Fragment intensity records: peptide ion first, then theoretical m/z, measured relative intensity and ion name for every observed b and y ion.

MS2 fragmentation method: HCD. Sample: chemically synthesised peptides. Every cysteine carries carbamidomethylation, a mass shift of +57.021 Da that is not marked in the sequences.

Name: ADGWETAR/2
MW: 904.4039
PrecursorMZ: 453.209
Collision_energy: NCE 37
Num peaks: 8
175.1190 325 y1
187.0713 278 b2
246.1561 101 y2
347.2037 476 y3
476.2463 999 y4
662.3256 194 y5
719.3471 594 y6
834.3741 153 y7

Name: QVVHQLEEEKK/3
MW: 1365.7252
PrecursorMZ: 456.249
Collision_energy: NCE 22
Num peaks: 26
138.1075 59 y2++
147.1128 176 y1
202.6288 22 y3++
228.1343 139 b2
267.1501 53 y4++
275.2078 243 y2
296.6637 56 b5++
353.2057 28 b6++
388.2134 48 y6++
404.2504 65 y3
417.7271 23 b7++
452.2427 247 y7++
464.2616 51 b4
482.2484 47 b8++
520.7722 317 y8++
533.2930 222 y4
546.7697 51 b9++
570.3064 999 y9++
592.3202 204 b5
610.8171 109 b10++
619.8406 207 y10++
662.3356 292 y5
775.4196 104 y6
834.4468 26 b7
903.4782 47 y7
1092.5320 28 b9

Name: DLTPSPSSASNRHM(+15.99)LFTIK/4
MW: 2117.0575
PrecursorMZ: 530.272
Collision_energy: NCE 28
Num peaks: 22
147.1128 136 y1
229.1183 634 b2
260.1969 59 y2
330.1660 308 b3
361.2445 17 y3
445.2397 28 y11+++
474.2504 22 y12+++
508.3130 19 y4
535.6119 830 y14+++
564.6226 251 y15+++
588.3214 57 y9++
596.9736 625 y16+++
607.2940 17 b12++
630.6561 497 y17+++
631.8373 170 y10++
667.3559 139 y11++
668.3508 70 y18+++
710.8719 220 y12++
754.3879 242 y13++
802.9143 999 y14++
846.4303 428 y15++
894.9567 31 y16++

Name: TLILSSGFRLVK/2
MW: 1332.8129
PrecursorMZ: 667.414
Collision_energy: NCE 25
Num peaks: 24
147.1128 280 y1
215.1390 919 b2
246.1812 79 y2
328.2231 809 b3
359.2653 32 y3
441.3072 152 b4
447.2638 42 y8++
488.2847 61 b9++
503.8058 275 y9++
515.3664 34 y4
528.3392 61 b5
544.8268 125 b10++
560.3478 919 y10++
594.3610 35 b11++
616.8899 96 y11++
662.4348 55 y5
719.4563 232 y6
806.4883 369 y7
893.5203 999 y8
975.5622 61 b9
1006.6044 822 y9
1088.6462 126 b10
1119.6885 370 y10
1187.7147 253 b11

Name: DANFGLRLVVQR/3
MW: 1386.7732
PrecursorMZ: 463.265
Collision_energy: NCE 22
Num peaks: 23
175.1190 8 y1
187.0713 182 b2
201.6266 7 y3++
251.1608 4 y4++
301.1143 78 b3
303.1775 16 y2
385.7534 34 y6++
387.6983 14 b7++
402.2459 106 y3
442.2954 47 y7++
444.2403 15 b8++
448.1827 23 b4
470.8062 440 y8++
493.7745 8 b9++
501.3144 23 y4
505.2041 3 b5
544.3404 439 y9++
601.3618 999 y10++
614.3984 14 y5
636.8804 35 y11++
774.3893 9 b7
887.4734 10 b8
986.5418 2 b9